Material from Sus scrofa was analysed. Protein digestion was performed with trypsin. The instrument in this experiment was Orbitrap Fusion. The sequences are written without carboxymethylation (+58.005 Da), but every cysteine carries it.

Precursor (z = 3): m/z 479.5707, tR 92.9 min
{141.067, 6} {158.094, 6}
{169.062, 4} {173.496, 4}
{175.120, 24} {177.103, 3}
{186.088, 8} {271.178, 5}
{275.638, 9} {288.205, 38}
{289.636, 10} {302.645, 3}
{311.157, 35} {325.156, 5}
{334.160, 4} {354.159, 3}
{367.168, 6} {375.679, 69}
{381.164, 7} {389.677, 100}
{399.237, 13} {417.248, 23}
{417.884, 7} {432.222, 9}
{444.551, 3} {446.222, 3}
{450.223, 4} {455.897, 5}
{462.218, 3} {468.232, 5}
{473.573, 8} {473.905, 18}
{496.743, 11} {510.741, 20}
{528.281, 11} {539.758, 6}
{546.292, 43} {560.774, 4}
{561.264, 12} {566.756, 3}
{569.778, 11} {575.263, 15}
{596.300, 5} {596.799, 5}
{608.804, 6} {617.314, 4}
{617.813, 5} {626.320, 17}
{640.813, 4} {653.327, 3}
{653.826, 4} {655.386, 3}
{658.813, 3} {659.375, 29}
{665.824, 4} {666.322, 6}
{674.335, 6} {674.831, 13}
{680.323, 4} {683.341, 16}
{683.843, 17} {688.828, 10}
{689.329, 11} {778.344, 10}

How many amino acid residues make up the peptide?
12 residues long.

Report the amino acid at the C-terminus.
Arginine, R.

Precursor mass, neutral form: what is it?
1435.690 Da = 3 × (m/z − 1.00728).

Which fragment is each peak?
175.120 -> y1, 288.205 -> y2, 417.248 -> y3, 325.156 -> y5++, 375.679 -> y6++, 432.222 -> y7++, 510.741 -> b9++, 575.263 -> b10++, 158.094 -> y1-NH3, 271.178 -> y2-NH3, 399.237 -> y3-H2O, 367.168 -> y6-NH3++, 473.573 -> p-H2O+++, 473.905 -> p-NH3+++

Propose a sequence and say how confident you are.
SWSGRITCAELR
Match confidence: probable, 95%
Next best: nothing close

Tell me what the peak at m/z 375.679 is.
At m/z 375.679: y6++, corresponding to the last 6 residues (TCAELR), charge 2+.

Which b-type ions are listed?
b9 and b10.

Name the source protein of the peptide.
Serine/threonine-protein phosphatase 2A regulatory subunit B'' subunit beta (A0A480MLD2), residues 279 to 290 (shared; other genes: 19).

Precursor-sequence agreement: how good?
With a calculated m/z of 479.5699, the error comes to +1.7 ppm.